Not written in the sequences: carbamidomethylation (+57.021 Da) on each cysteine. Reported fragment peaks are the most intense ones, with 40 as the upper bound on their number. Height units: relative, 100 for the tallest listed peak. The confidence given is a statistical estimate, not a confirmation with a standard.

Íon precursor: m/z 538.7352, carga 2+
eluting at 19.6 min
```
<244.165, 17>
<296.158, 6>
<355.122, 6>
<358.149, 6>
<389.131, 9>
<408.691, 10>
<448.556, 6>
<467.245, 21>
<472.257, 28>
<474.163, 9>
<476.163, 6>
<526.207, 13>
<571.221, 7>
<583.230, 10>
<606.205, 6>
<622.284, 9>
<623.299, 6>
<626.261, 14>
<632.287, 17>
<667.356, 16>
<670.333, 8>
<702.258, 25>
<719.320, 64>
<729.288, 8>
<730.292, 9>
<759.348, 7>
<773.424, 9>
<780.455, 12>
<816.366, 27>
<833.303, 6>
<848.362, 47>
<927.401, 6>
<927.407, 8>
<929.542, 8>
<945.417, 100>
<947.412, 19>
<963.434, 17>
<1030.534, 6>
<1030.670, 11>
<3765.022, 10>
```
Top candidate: MPESCPMPK 99%
PTMs: only the fixed ones; Mass error: +5.4 ppm; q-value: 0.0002; Precursor neutral mass: 1075.456 Da; Order taken from the database: P8-K9
Assigned peaks:
```
<244.165, 17> y2
<296.158, 6> ?
<355.122, 6> ?
<358.149, 6> ?
<389.131, 9> int CPM
<408.691, 10> ?
<448.556, 6> ?
<467.245, 21> ?
<472.257, 28> y4
<474.163, 9> int PESC
<476.163, 6> int SCPM
<526.207, 13> ?
<571.221, 7> int PESCP
<583.230, 10> ?
<606.205, 6> ?
<622.284, 9> ?
<623.299, 6> ?
<626.261, 14> ?
<632.287, 17> y5
<667.356, 16> ?
<670.333, 8> ?
<702.258, 25> b6
<719.320, 64> y6
<729.288, 8> ?
<730.292, 9> ?
<759.348, 7> ?
<773.424, 9> ?
<780.455, 12> ?
<816.366, 27> ?
<833.303, 6> b7
<848.362, 47> y7
<927.401, 6> ?
<927.407, 8> y8-H2O
<929.542, 8> ?
<945.417, 100> y8
<947.412, 19> ?
<963.434, 17> ?
<1030.534, 6> ?
<1030.670, 11> ?
<3765.022, 10> ?
```
Probable second peptide in the scan: IFGHCLDSK [z=2] - 622.28 -> y5, 759.35 -> y6, 816.37 -> y7, 963.43 -> y8

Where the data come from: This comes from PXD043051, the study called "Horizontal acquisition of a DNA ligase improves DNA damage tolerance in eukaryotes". The sample originates from Adineta vaga. Experimental condition: material: whole animal soluble protein extract. The proteins had been digested by trypsin. Measurements were performed with timsTOF Pro as the instrument.